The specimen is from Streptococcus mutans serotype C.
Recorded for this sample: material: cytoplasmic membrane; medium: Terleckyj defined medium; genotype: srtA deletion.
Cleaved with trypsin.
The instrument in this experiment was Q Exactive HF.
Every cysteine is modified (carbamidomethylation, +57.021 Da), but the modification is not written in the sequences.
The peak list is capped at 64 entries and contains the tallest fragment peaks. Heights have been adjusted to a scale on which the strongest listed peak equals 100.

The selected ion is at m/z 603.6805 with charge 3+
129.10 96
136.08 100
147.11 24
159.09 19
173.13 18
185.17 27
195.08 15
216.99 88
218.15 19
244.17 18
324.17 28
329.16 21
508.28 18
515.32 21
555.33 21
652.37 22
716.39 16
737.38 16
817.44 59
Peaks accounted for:
m/z 129.10: y1-H2O
m/z 817.44: y8
m/z 147.11: y1
m/z 652.37: b6
m/z 555.33: b5
m/z 515.32: y5
m/z 329.16: b3
m/z 159.09: imm. W
m/z 218.15: y2
m/z 716.39: y7
Candidate: WAAILPLAGVTSNPSIAK
Posterior probability: 0.90
Competing matches: n/a
Modified residues: none; Theoretical neutral mass: 1808.0196 Da; Error: +0.0 ppm; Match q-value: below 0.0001; Protein: Fructose-6-phosphate aldolase (IGS65_005455, A0AAX1JZT7); Residues: 16-33; Order not fixed by the main ion series: W1-A3, L7-V10, S12-N13, P14-I16